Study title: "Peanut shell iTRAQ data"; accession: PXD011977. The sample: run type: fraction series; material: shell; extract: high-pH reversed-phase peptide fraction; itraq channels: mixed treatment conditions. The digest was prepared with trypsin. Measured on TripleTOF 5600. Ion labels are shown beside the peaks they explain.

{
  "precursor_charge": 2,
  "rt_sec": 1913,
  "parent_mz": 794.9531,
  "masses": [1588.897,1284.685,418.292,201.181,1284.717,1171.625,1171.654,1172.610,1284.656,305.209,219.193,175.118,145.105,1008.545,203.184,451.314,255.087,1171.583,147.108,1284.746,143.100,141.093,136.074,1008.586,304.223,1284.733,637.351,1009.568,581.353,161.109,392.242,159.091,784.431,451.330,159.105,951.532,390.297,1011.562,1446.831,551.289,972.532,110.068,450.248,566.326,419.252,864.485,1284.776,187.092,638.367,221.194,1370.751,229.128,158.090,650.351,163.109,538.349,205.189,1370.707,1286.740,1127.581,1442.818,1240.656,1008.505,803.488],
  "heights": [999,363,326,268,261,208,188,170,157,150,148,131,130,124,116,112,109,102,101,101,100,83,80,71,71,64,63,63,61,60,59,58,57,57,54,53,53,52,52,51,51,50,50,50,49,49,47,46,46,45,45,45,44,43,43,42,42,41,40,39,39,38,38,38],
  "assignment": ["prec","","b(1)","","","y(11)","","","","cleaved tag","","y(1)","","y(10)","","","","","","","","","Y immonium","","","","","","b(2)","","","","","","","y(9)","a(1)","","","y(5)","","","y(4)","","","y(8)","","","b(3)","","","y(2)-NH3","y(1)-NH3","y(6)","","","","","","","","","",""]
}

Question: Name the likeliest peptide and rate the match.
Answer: [iTRAQ8plex]-LYGSTLVTGFAR (99%)